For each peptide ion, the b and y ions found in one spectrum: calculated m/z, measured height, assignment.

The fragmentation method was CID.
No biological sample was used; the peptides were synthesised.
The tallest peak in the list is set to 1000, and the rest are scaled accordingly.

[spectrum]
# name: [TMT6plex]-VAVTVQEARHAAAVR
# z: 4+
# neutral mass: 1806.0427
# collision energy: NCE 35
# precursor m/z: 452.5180
|m/z (Th)|norm. int.|assignment|
|:---|:---|:---|
|173.1159|10|y3²⁺|
|175.1190|20|y1|
|244.1530|20|y5²⁺|
|284.5035|30|y8³⁺|
|312.6824|10|y6²⁺|
|327.5177|50|y9³⁺|
|329.2386|20|b1|
|345.2245|50|y3|
|370.2039|100|y10³⁺|
|390.7330|20|y7²⁺|
|400.2757|90|b2|
|403.2267|170|y11³⁺|
|416.2616|130|y4|
|426.2516|220|y8²⁺|
|436.9092|250|y12³⁺|
|440.9244|120|b10³⁺|
|464.6034|90|b11³⁺|
|487.2987|60|y5|
|488.2824|70|b12³⁺|
|490.7729|270|y9²⁺|
|493.6111|20|y14³⁺|
|499.3441|180|b3|
|511.9615|40|b13³⁺|
|554.8021|1000|y10²⁺|
|592.3535|50|b9²⁺|
|600.3918|240|b4|
|604.3364|210|y11²⁺|
|654.8602|60|y12²⁺|
|660.8829|110|b10²⁺|
|699.4603|60|b5|

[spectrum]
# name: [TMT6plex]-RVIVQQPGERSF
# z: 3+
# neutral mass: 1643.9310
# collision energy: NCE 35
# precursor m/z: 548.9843
|m/z (Th)|norm. int.|assignment|
|:---|:---|:---|
|166.0863|20|y1|
|193.6393|40|b1²⁺|
|243.1735|20|b2²⁺|
|253.1183|40|y2|
|269.6346|10|y4²⁺|
|299.7155|40|b3²⁺|
|346.6718|210|y6²⁺|
|349.2498|70|b4²⁺|
|386.2713|20|b1|
|409.2194|150|y3|
|410.7010|40|y7²⁺|
|413.2790|480|b5²⁺|
|474.7303|40|y8²⁺|
|477.3083|570|b6²⁺|
|485.3397|160|b2|
|524.2645|30|y9²⁺|
|525.8347|70|b7²⁺|
|538.2620|120|y4|
|554.3455|40|b8²⁺|
|580.8066|10|y10²⁺|
|595.2834|150|y5|
|598.4238|40|b3|
|618.8668|210|b9²⁺|
|630.3408|10|y11²⁺|
|692.3362|1000|y6|
|696.9173|20|b10²⁺|
|697.4922|90|b4|
|740.4333|20|b11²⁺|
|820.3948|90|y7|
|825.5508|140|b5|
|948.4534|30|y8|
|953.6094|90|b6|
|1047.5217|20|y9|

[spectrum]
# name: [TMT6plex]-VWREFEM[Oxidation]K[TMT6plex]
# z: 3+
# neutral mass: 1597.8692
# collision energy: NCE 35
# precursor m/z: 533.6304
|m/z (Th)|norm. int.|assignment|
|:---|:---|:---|
|376.2757|500|y1|
|400.7345|500|b4²⁺|
|523.3112|500|y2|
|538.7900|1000|b6²⁺|

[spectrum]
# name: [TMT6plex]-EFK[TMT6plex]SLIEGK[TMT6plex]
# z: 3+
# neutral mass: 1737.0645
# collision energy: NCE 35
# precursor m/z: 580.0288
|m/z (Th)|norm. int.|assignment|
|:---|:---|:---|
|359.2128|132|b1|
|376.2757|132|y1|
|432.2732|184|b3²⁺|
|433.2972|395|y2|
|475.7892|263|b4²⁺|
|506.2812|79|b2|
|532.3312|1000|b5²⁺|
|562.3398|553|y3|
|588.8733|263|b6²⁺|
|616.9026|158|y7²⁺|
|653.3946|526|b7²⁺|
|675.4238|368|y4|
|681.9053|79|b8²⁺|
|690.4368|447|y8²⁺|
|788.5079|79|y5|
|875.5400|132|y6|

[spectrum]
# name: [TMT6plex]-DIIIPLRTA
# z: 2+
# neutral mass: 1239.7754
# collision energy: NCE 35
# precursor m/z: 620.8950
|m/z (Th)|norm. int.|assignment|
|:---|:---|:---|
|191.1026|10|y2|
|230.6475|70|y4²⁺|
|345.1971|500|b1|
|347.2037|20|y3|
|458.2812|370|b2|
|460.2878|10|y4|
|525.8473|400|b7²⁺|
|557.3406|410|y5|
|571.3653|710|b3|
|576.3711|80|b8²⁺|
|670.4246|250|y6|
|684.4493|1000|b4|
|781.5021|30|b5|
|783.5087|380|y7|
|894.5862|130|b6|
|896.5928|450|y8|

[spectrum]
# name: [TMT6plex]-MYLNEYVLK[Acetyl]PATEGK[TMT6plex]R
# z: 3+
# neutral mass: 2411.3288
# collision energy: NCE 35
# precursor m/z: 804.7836
|m/z (Th)|norm. int.|assignment|
|:---|:---|:---|
|295.2028|50|y3²⁺|
|359.7241|10|y4²⁺|
|361.2107|60|b1|
|410.2479|10|y5²⁺|
|494.2929|210|y7²⁺|
|524.2740|80|b2|
|579.3456|120|y8²⁺|
|589.3983|80|y3|
|635.8876|110|y9²⁺|
|637.3581|100|b3|
|685.4219|80|y10²⁺|
|713.3861|10|b9²⁺|
|718.4409|40|y4|
|751.4010|110|b4|
|761.9125|40|b10²⁺|
|766.9536|160|y11²⁺|
|797.4310|10|b11²⁺|
|819.4886|50|y5|
|831.4749|100|y12²⁺|
|880.4436|280|b5|
|888.4963|110|y13²⁺|
|890.5257|60|y6|
|912.4762|10|b13²⁺|
|945.0383|140|y14²⁺|
|987.5784|1000|y7|
|1026.5699|230|y15²⁺|
|1043.5070|210|b6|
|1119.6158|140|b15²⁺|
|1142.5753|200|b7|
|1157.6840|100|y8|
|1255.6594|170|b8|
|1270.7681|90|y9|
|1369.8364|30|y10|
|1425.7649|90|b9|

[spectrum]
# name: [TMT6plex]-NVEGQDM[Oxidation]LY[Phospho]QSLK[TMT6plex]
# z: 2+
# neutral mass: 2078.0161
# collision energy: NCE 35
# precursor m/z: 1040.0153
|m/z (Th)|norm. int.|assignment|
|:---|:---|:---|
|344.2131|100|b1|
|376.2757|280|y1|
|443.2816|180|b2|
|489.3598|90|y2|
|530.7857|10|y6²⁺|
|572.3242|480|b3|
|576.3918|170|y3|
|629.3456|80|b4|
|704.4504|140|y4|
|757.4042|220|b5|
|868.4124|20|y12²⁺|
|872.4312|1000|b6|
|947.4800|160|y5|
|1019.4666|120|b7|
|1060.5641|70|y6|
|1132.5505|80|b8|
|1207.5995|390|y7|
|1322.6265|130|y8|
|1375.5802|80|b9|
|1503.6388|70|b10|
|1507.7065|230|y10|
|1590.6709|10|b11|
|1636.7491|40|y11|
|1703.7549|60|b12|
|1735.8175|60|y12|

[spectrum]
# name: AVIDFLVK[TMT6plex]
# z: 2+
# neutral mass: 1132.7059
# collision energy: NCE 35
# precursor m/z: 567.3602
|m/z (Th)|norm. int.|assignment|
|:---|:---|:---|
|171.1128|20|b2|
|284.1969|30|b3|
|368.2520|20|y4²⁺|
|376.2757|1000|y1|
|399.2238|60|b4|
|475.3441|880|y2|
|482.3075|200|y6²⁺|
|531.8417|10|y7²⁺|
|546.2922|370|b5|
|588.4282|380|y3|
|659.3763|560|b6|
|735.4966|120|y4|
|758.4447|550|b7|
|850.5236|140|y5|
|963.6076|20|y6|

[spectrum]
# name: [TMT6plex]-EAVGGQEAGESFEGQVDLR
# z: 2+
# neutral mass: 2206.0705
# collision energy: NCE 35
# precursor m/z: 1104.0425
|m/z (Th)|norm. int.|assignment|
|:---|:---|:---|
|359.2128|160|b1|
|403.2299|40|y3|
|430.2499|230|b2|
|502.2984|20|y4|
|529.3184|300|b3|
|586.3398|130|b4|
|590.2856|10|y10²⁺|
|630.3569|20|y5|
|643.3613|80|b5|
|687.3784|490|y6|
|771.4199|230|b6|
|782.8655|10|y14²⁺|
|816.4210|110|y7|
|839.8870|10|y16²⁺|
|889.4212|20|y17²⁺|
|900.4624|420|b7|
|924.9398|40|y18²⁺|
|963.4894|100|y8|
|971.4995|250|b8|
|1028.5210|130|b9|
|1050.5215|720|y9|
|1157.5636|400|b10|
|1179.5641|50|y10|
|1236.5854|260|y11|
|1244.5956|130|b11|
|1307.6227|390|y12|
|1391.6641|90|b12|
|1436.6652|170|y13|
|1520.7067|410|b13|
|1564.7238|50|y14|
|1577.7281|40|b14|
|1621.7452|120|y15|
|1678.7667|490|y16|
|1705.7866|100|b15|
|1777.8351|170|y17|
|1804.8551|90|b16|
|1848.8722|130|y18|
|1919.8821|1000|b17|